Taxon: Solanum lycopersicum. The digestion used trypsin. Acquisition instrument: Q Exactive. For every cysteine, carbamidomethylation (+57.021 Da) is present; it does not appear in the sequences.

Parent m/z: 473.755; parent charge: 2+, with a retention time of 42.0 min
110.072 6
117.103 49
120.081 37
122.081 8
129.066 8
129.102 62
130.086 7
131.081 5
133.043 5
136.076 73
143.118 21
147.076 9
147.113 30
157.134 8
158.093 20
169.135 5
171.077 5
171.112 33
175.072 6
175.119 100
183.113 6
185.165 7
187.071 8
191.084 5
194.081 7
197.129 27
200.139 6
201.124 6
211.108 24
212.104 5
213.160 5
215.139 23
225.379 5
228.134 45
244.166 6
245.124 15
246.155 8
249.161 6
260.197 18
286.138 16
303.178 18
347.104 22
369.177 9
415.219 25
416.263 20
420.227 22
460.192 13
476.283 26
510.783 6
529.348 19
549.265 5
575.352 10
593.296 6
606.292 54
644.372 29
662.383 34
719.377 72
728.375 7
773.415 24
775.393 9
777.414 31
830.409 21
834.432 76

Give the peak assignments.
{"129.102": "y(1)-H2O", "130.086": "y(1)-NH3", "133.043": "immonium C(cam)", "147.113": "y(1)", "200.139": "a(2)", "211.108": "b(2)-NH3", "228.134": "b(2)", "260.197": "y(2)", "347.104": "internal GEC", "415.219": "y(7)-H2O^2", "420.227": "y(3)", "549.265": "y(4)", "606.292": "y(5)", "719.377": "y(6)", "830.409": "y(7)-NH3"}

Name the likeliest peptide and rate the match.
VQLGECIK
Probability: 99%

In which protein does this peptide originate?
Importin N-terminal domain-containing protein (LOC101260377, A0A3Q7I900), residues 106 to 113.

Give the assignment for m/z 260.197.
Ion: y(2). m/z: 260.197. Corresponds to the last 2 residues (IK), charge 1+.

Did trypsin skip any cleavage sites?
None were missed.